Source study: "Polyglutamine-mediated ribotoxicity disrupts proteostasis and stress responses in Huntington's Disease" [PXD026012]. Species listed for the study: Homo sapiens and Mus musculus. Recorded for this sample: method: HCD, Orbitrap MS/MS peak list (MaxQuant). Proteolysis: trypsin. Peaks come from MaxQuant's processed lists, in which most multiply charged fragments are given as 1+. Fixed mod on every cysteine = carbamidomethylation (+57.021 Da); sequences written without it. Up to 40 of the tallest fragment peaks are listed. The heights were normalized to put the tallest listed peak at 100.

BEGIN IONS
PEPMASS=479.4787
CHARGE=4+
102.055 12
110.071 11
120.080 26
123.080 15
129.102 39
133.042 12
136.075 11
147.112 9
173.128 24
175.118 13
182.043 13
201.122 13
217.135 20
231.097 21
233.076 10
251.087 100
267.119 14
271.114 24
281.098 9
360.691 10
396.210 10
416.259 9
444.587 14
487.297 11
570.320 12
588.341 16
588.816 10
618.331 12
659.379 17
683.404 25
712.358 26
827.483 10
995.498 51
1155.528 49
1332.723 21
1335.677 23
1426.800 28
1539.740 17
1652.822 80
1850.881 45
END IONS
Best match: DM(ox)IREVCGFAPYERR
P(correct): 0.99
Modified residues: oxidation on M2 | Formula: C81H127N25O25S2 | Theoretical neutral mass: 1913.8876 Da | Bond coverage: 7 of 14 | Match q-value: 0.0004 | Organism: Homo sapiens | Neutral mass: 1913.886 Da | Order not shown by the fragments: D1-M2, R4-V6, G8-F9, P11-R14
Identified fragments:
- imm. E, 102.055
- imm. F, 120.080
- imm. C(cam), 133.042
- imm. Y, 136.075
- y1, 175.118
- y5 2+, 360.691
- y6 2+, 396.210
- y8, 995.498
- y9, 1155.528
- y12, 1539.740
- y13, 1652.822